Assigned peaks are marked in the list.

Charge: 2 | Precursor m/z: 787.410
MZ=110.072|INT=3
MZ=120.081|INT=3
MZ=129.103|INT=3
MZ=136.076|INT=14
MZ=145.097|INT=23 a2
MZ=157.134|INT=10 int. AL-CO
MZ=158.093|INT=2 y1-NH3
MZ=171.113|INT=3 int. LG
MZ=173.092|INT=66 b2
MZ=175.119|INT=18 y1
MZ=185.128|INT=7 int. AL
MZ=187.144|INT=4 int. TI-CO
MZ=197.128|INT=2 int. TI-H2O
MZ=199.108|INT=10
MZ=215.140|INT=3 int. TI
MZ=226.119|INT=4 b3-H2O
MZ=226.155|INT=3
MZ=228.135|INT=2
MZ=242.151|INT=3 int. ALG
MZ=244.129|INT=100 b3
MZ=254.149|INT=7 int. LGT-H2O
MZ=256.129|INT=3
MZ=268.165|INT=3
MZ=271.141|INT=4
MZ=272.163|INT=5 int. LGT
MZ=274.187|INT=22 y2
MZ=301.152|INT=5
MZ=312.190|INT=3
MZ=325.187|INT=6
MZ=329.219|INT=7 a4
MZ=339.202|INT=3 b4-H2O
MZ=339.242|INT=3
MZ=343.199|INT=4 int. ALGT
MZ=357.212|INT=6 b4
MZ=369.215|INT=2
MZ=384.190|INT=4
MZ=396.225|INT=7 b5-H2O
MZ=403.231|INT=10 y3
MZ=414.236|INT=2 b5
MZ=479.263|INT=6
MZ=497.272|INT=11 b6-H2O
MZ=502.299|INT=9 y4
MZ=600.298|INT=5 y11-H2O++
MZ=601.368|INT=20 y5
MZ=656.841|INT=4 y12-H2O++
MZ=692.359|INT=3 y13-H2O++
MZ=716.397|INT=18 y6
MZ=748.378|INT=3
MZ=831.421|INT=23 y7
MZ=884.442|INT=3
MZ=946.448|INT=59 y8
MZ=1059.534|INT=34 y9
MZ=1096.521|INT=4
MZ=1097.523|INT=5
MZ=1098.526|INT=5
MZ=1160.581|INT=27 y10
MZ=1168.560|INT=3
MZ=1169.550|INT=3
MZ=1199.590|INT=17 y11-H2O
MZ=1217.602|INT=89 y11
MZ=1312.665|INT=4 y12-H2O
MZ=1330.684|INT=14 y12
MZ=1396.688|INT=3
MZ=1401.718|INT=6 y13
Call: TAALGTIDDDVVEVR - firm
Mods: none
Elemental formula: C66H112N18O26
Theoretical neutral mass: 1572.7995 Da
Matched intensity: 86%
Cleavages seen: 13 of 14
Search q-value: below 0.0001
Source protein: Uncharacterized protein (FRAAL2220, Q0RNL7)
Protein positions: 41-55
Residues whose order the peaks leave open: T1-A2

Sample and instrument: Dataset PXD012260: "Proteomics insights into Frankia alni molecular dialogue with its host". The origin of the sample is Frankia alni ACN14a. Recorded for this sample: strain: ACN14a. Enzyme used for proteolysis: trypsin. The peptides were measured on Q Exactive.